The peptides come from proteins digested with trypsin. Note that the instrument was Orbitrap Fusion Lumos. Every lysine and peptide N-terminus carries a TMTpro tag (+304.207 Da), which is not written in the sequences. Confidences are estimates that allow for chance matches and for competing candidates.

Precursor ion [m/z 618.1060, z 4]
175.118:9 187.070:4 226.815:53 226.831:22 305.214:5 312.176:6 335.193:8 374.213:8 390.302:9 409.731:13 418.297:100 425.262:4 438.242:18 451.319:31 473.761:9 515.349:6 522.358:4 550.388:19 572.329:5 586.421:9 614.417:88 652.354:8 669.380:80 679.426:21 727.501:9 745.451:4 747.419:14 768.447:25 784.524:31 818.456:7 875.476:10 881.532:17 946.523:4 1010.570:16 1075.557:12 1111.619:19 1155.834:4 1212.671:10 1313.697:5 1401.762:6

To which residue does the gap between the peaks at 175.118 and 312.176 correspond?
The step is 137.058; histidine (H) has residue mass 137.059 and matches it.

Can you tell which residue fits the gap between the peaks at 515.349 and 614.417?
The interval measures 99.068 and matches valine (V), residue mass 99.068.

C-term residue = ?
That is arginine (R).

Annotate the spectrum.
175.118 (y1), 187.070 (int GE), 305.214 (cleaved tag), 312.176 (y2), 335.193 (y5 2+), 390.302 (a1), 418.297 (b1), 425.262 (y3), 515.349 (b2), 572.329 (y4), 586.421 (a3), 614.417 (b3), 652.354 (y18 3+), 669.380 (y5), 727.501 (b4), 768.447 (y6), 784.524 (b5), 881.532 (y7), 1010.570 (y8), 1111.619 (y9), 1212.671 (y10)

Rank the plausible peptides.
IPVIGVGESTTTEIVPFLHR (confident, 99%)
Probable co-eluting peptide: ALEEAGAEVEVK [z=3] - 451.319 (y1), 550.388 (y2), 679.426 (y3), 747.419 (b4), 818.456 (b5), 875.476 (b6), 1075.557 (b8)